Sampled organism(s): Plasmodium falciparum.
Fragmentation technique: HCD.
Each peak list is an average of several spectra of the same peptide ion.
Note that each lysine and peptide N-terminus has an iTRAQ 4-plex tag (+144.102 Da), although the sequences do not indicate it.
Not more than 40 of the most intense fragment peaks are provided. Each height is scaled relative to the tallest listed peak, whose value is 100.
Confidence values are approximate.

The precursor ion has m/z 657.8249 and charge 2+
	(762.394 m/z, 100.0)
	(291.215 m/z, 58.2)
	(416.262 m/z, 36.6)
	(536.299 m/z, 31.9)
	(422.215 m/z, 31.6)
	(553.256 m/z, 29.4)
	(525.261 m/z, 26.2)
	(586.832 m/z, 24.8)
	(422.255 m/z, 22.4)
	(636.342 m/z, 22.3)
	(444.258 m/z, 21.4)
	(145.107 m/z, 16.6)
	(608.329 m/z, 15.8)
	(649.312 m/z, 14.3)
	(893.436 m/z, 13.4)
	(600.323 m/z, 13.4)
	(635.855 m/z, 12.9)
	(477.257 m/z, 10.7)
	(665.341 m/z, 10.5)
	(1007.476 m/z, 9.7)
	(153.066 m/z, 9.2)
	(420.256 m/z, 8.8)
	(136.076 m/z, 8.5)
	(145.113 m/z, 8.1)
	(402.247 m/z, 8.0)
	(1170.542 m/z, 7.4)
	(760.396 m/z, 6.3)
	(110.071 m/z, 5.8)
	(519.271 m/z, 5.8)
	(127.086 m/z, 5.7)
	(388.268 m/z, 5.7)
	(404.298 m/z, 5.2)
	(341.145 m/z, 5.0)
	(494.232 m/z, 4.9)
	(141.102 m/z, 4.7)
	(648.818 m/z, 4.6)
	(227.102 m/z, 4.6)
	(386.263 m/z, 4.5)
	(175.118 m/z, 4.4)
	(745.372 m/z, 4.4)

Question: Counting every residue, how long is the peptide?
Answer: The peptide has 8 residues.

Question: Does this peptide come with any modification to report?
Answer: The answer is no.

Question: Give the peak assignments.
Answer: [(291.22, "y1"), (422.26, "y2"), (536.30, "y3"), (665.34, "y4"), (762.39, "y5"), (893.44, "y6"), (1007.48, "y7"), (422.22, "b2"), (553.26, "b3"), (519.27, "y3-NH3"), (745.37, "y5-NH3"), (525.26, "a3"), (648.82, "precursor-H2O^2+"), (649.31, "precursor-NH3^2+"), (227.10, "int. PE"), (341.15, "int. PEN"), (136.08, "Y immonium"), (145.11, "whole tag")]

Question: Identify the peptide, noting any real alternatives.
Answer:
1. YNMPENMK (0.99)

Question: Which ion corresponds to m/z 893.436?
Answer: m/z 893.436: y6, the last 6 residues (MPENMK), charge 1+.

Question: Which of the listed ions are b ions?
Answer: b2 and b3.

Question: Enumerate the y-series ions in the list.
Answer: y1, y2, y3, y4, y5, y6 and y7.